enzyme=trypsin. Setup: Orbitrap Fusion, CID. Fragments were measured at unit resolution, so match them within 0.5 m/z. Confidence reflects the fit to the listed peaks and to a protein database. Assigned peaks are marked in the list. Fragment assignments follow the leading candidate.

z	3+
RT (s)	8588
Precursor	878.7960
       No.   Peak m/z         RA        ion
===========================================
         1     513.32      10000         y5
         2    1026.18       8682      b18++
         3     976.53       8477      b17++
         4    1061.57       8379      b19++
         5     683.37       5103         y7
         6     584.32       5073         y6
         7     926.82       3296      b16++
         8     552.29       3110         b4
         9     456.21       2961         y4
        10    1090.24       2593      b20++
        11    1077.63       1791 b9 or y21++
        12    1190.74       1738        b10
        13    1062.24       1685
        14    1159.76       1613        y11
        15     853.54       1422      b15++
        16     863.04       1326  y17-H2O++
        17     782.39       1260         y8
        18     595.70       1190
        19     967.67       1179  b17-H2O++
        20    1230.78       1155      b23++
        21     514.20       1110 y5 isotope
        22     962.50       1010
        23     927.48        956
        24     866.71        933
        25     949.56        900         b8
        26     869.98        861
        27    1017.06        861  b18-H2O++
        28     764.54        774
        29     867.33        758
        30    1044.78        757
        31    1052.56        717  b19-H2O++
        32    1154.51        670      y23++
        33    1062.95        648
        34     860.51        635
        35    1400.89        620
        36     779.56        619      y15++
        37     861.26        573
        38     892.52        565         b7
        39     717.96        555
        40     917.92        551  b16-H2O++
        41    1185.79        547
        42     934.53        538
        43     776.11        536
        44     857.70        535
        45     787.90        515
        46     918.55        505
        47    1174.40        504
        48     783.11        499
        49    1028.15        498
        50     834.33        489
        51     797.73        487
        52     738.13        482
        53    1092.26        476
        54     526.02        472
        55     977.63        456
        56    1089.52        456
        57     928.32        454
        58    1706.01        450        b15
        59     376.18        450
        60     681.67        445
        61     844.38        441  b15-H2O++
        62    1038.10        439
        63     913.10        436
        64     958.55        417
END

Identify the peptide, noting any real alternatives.
[TMT6plex]-PGPAPDQGQLGDLDDFVVAGPALR
ID confidence: 99%

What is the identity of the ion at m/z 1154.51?
m/z 1154.51 is y23++: the last 23 residues (GPAPDQGQLGDLDDFVVAGPALR), charge 2+.

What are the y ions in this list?
y4, y5, y6, y7, y8, y11, y15 and y23.

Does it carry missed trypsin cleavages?
It has none.